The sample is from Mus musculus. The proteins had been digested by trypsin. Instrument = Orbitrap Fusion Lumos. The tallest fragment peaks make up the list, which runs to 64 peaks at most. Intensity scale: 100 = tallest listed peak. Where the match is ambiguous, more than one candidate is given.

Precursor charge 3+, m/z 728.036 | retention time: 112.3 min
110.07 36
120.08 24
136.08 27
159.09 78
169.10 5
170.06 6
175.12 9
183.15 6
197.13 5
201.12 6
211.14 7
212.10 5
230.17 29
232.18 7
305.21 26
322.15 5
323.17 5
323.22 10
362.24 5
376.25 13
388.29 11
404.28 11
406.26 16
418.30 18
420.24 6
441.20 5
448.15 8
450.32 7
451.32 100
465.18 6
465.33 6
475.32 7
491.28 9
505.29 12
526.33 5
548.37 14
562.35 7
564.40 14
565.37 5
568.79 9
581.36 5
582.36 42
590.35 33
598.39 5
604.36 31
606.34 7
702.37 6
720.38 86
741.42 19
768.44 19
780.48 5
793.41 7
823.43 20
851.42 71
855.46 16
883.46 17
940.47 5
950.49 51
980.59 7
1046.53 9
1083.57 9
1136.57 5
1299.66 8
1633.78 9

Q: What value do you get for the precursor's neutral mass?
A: In daltons, 2181.086, from (m/z − 1.00728) × 3.

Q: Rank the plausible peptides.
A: [TMTpro]-AETNMVWYDWMK[TMTpro]
ID confidence: firm, 99%

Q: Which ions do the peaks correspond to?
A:
- 136.08: immonium Y
- 159.09: immonium W
- 305.21: whole tag
- 376.25: b1+
- 451.32: y1+
- 465.18: WYD internal
- 505.29: b2+
- 582.36: y2+
- 606.34: b3+
- 702.37: b4-H2O+
- 720.38: b4+
- 768.44: y3+
- 823.43: a5+
- 851.42: b5+
- 883.46: y4+
- 950.49: b6+
- 1046.53: y5+
- 1136.57: b7+

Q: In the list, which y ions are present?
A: y1, y2, y3, y4 and y5.

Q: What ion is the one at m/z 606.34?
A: m/z 606.34: b3+, the first 3 residues (AET), charge 1+.